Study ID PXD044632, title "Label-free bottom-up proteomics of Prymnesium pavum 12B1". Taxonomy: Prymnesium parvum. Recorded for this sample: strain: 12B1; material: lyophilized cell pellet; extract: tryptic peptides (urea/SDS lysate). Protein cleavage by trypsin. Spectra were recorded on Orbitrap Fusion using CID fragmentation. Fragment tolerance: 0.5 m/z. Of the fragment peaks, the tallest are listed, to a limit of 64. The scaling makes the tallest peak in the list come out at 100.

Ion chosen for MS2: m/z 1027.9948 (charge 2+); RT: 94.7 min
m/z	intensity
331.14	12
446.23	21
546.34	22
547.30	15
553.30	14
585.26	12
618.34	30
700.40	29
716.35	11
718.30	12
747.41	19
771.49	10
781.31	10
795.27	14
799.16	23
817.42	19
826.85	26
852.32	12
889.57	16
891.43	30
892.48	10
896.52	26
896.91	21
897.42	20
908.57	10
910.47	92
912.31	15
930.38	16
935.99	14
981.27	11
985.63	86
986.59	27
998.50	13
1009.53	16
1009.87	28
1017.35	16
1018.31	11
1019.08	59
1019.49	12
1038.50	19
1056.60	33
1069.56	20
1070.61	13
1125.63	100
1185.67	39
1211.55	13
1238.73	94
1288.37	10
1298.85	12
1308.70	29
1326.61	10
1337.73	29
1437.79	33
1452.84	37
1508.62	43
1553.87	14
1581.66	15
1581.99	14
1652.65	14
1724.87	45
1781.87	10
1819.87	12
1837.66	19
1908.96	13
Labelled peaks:
m/z 331.14: y3 +IAK
m/z 547.30: y5 +TD
m/z 618.34: y6 +A
m/z 747.41: y7 +E
m/z 910.47: y8 +Y
m/z 1038.50: y9 +K
m/z 1125.63: y10 +S
m/z 1238.73: y11 +L
m/z 1337.73: y12 +V
m/z 1452.84: y13 +D
m/z 1581.99: y14 +E
m/z 1781.87: y16 +EA
m/z 891.43: y16 2+
m/z 718.30: b6
m/z 817.42: b7 +V
m/z 930.38: b8 +L
m/z 1017.35: b9 +S
m/z 1308.70: b11 +KY
m/z 1437.79: b12 +E
m/z 1508.62: b13 +A
m/z 1724.87: b15 +TD
m/z 1908.96: b17 +IA
m/z 585.26: b5-H2O
m/z 700.40: b6-H2O
m/z 1819.87: b16-H2O
m/z 446.23: y4 or a4
m/z 1019.08: prec-H2O 2+
m/z 1018.31: b9 iso1
Sequence: SWEAEDVLSKYEATDIAK 99%
Modified residues: none | Chemical formula: C91H139N21O33 | Calculated monoisotopic mass: 2053.9844 Da | Precursor error: -4.6 ppm | Intensity explained: 56% | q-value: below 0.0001 | Source protein: Ribosomal protein L14e domain-containing protein (AB1Y20_003749, A0AB34J7U6) | Taxon: Prymnesium parvum | Observed mass: 2053.975 Da | Order not shown by the fragments: S1-W2, E3-A4, T14-D15, I16-A17